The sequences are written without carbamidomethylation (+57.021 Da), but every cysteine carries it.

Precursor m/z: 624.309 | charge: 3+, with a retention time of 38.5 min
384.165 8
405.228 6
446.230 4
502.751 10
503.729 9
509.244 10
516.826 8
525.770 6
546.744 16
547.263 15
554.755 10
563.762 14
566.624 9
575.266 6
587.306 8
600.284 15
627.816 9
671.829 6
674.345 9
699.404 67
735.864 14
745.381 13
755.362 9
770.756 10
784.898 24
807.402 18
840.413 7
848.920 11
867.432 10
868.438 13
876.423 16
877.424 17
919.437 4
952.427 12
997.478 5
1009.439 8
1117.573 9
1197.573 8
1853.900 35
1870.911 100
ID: SSQVQSHLQMAVEAAER [secure, 99%]
Modifications: none | Molecular formula: C76H127N25O28S | Calculated monoisotopic mass: 1869.9003 Da | Share of listed intensity explained: 46% | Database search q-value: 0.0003 | Protein match: 3-hydroxyisobutyrate dehydrogenase (CHLRE_14g630859v5, A0A2K3CYQ5) | Organism: Chlamydomonas reinhardtii | Order not shown by the fragments: V4-S6, V12-E13, A14-R17
Interpreted peaks:
446.230: y4
502.751: y9^2+
554.755: b10-H2O^2+
563.762: b10^2+
627.816: y11^2+
674.345: y6
745.381: y7
784.898: y14^2+
840.413: y15-NH3^2+
848.920: y15^2+
867.432: b8
876.423: y8
877.424: y8 13C
1117.573: y10
1197.573: b11
1870.911: precursor

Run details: The protease used was trypsin. Source instrument: Q Exactive.